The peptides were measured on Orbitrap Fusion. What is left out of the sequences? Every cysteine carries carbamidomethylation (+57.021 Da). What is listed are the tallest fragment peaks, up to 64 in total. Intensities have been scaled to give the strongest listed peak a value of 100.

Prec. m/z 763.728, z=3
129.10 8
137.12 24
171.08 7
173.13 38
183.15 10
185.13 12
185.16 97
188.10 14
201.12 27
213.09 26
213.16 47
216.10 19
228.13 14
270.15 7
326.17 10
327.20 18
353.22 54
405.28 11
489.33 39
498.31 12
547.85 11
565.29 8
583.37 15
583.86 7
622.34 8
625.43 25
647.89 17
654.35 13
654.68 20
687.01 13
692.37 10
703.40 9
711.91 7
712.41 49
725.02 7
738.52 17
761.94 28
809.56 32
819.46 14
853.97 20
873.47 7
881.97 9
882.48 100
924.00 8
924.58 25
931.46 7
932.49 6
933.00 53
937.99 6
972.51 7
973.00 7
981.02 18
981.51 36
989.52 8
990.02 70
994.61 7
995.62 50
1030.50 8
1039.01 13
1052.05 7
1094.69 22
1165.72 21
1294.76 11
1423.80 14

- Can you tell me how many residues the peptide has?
  21 residues long.

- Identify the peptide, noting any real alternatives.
  VLNTGS(+79.97)DVEEAVADALK(+8.01)K(+8.01)PAR(+10.01), 0.99

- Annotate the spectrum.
  185.13 -> y1 | 353.22 -> y3 | 489.33 -> y4 | 625.43 -> y5 | 738.52 -> y6 | 809.56 -> y7 | 405.28 -> y7(2+) | 924.58 -> y8 | 995.62 -> y9 | 498.31 -> y9(2+) | 1094.69 -> y10 | 547.85 -> y10(2+) | 1165.72 -> y11 | 583.37 -> y11(2+) | 1294.76 -> y12 | 647.89 -> y12(2+) | 1423.80 -> y13 | 712.41 -> y13(2+) | 761.94 -> y14(2+) | 819.46 -> y15(2+) | 931.46 -> y17(2+) | 1039.01 -> y19(2+) | 213.16 -> b2 | 327.20 -> b3 | 703.40 -> y13-H2O(2+) | 853.97 -> y16-H3PO4(2+) | 882.48 -> y17-H3PO4(2+) | 933.00 -> y18-H3PO4(2+) | 990.02 -> y19-H3PO4(2+) | 1030.50 -> y19-NH3(2+) | 185.16 -> a2 | 188.10 -> int NT-CO | 216.10 -> int NT | 228.13 -> int LN | 583.86 -> y11(2+) iso1

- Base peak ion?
  That's y17-H3PO4(2+) at m/z 882.48, in other words the last 17 residues (GSDVEEAVADALKKPAR), charge 2+ after loss of phosphoric acid.

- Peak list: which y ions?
  y1, y3, y4, y5, y6, y7, y8, y9, y10, y11, y12, y13, y14, y15, y17 and y19.

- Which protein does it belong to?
  CLIP-associating protein 2 (CLASP2, O75122), residues 591 to 611.

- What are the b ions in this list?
  b2 and b3.